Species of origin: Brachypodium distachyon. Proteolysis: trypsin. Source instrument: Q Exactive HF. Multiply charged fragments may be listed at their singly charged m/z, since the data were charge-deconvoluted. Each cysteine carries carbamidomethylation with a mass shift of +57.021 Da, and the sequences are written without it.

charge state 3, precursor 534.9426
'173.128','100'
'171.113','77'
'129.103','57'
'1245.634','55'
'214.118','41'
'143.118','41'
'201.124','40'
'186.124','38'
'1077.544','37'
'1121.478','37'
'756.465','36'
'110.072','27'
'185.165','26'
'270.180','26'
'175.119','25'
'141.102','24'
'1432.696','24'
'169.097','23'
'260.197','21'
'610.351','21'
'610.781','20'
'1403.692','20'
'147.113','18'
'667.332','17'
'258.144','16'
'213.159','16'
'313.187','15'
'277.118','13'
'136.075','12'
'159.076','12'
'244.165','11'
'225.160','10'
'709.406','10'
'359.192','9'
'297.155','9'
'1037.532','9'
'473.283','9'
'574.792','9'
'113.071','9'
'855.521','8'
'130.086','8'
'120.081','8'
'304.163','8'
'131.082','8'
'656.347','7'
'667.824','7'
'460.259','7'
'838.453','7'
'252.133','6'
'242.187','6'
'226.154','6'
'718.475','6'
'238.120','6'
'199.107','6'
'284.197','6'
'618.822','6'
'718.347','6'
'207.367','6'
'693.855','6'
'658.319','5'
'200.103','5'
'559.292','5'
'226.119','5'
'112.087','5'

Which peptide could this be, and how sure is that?
VAVLVGESGDTDRER
Estimated probability: 0.99

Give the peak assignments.
- immonium R-17, 112.09
- a2, 143.12
- b2, 171.11
- y1, 175.12
- a3, 242.19
- b3, 270.18
- int AVL, 284.20
- y2, 304.16
- y3, 460.26
- y11(2+), 610.78
- y5-18, 658.32
- y12(2+), 667.33
- y10, 1121.48
- y13, 1432.70

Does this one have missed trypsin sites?
Yes, 1: after R13.

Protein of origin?
Sucrose-phosphate synthase (LOC100828234, I1IMD8), residues 1008 to 1022.

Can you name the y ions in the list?
y1, y2, y3, y10, y11, y12 and y13.